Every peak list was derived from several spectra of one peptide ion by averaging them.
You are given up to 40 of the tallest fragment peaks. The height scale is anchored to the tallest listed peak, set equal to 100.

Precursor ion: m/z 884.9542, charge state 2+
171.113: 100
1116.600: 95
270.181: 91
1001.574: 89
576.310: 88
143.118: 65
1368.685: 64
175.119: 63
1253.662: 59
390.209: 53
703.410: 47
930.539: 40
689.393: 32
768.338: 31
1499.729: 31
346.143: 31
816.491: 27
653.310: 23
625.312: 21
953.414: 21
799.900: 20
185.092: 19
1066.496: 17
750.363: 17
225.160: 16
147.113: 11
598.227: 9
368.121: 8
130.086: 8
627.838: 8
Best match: AVVMDHDANII(me)SVSQR
Probability: 99%
Lower-ranked matches: none in contention
Modifications: methylation on I11; Theoretical neutral mass: 1767.8938 Da; Explained intensity: 91%; Bonds covered: 12 of 15; Protein: Glycerol kinase (glpK, P0A6F3); Residues: 19-34
Annotated peaks: 143.118 [a2] | 171.113 [b2] | 175.119 [y1] | 270.181 [b3] | 346.143 [int. VMD] | 368.121 [int. DHD] | 390.209 [y3] | 576.310 [y5] | 625.312 [a6] | 653.310 [b6] | 703.410 [y6] | 750.363 [y13++] | 768.338 [b7] | 799.900 [y14++] | 816.491 [y7] | 930.539 [y8] | 953.414 [b9] | 1001.574 [y9] | 1066.496 [b10] | 1116.600 [y10] | 1253.662 [y11] | 1368.685 [y12] | 1499.729 [y13]

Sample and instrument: Organism: Escherichia coli. The fragments were produced by HCD.